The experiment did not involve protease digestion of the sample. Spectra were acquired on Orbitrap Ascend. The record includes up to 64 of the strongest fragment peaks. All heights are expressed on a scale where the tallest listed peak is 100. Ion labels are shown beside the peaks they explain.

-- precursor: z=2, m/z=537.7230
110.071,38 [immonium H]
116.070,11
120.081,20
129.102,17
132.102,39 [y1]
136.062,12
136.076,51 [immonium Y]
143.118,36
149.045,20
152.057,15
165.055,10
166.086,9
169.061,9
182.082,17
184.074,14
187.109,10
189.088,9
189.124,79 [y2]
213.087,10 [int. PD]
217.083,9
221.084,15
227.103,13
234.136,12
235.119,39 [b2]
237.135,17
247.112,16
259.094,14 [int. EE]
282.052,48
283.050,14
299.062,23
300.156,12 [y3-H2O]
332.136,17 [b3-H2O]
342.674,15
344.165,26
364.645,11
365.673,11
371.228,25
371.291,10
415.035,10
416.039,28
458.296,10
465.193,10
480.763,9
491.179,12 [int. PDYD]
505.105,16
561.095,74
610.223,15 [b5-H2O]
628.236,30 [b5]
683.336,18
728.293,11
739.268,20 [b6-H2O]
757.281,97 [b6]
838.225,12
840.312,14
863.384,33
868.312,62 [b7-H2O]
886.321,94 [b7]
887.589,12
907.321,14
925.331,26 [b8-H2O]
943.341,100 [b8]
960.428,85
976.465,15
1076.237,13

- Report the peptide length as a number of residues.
  Its length is 9 residues.

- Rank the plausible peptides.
  HPDYDEEGL
Conf.: 99%

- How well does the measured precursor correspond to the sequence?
  theoretical_mz=537.7224; error=+1.2 ppm.

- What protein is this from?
  DNA polymerase subunit gamma-1 (POLG, P54098), residues 828 to 836.

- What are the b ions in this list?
  b2, b5, b6, b7 and b8.

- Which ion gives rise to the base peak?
  It is b8 at m/z 943.341: the first 8 residues (HPDYDEEG), charge 1+.